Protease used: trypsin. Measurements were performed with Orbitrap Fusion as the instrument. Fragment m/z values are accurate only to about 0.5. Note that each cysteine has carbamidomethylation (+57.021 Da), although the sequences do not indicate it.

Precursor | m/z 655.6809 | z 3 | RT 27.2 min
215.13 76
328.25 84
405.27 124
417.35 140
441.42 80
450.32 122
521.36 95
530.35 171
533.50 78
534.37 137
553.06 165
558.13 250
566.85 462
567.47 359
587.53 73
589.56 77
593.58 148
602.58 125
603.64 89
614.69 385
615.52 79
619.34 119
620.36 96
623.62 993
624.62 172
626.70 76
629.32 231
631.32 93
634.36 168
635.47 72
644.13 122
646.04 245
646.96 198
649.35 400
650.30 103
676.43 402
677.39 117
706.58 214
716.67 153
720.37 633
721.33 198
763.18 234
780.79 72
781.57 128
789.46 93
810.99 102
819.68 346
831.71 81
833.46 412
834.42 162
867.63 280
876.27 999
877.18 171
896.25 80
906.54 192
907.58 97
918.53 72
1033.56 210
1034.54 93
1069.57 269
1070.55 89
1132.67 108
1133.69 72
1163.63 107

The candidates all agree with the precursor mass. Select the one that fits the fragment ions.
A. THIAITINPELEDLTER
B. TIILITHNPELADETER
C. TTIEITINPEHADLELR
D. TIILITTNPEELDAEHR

B, sequence TIILITHNPELADETER.

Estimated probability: 99%
Fragment assignments: 215.13: b2, 328.25: b3, 405.27: y3, 417.35: y7++, 441.42: b4, 530.35: y9++, 534.37: y4, 566.85: b10++, 587.53: y10++, 614.69: b11-H2O++, 623.62: b11++, 631.32: y5-H2O, 649.35: y5, 650.30: y5 isotope, 706.58: y12++, 716.67: b13++, 720.37: y6, 721.33: y6 isotope, 763.18: y13++, 780.79: b14++, 819.68: y14++, 831.71: b15++, 833.46: y7, 834.42: y7 isotope, 876.27: y15++, 896.25: b16++, 906.54: b8, 907.58: b8 isotope, 1132.67: b10, 1133.69: b10 isotope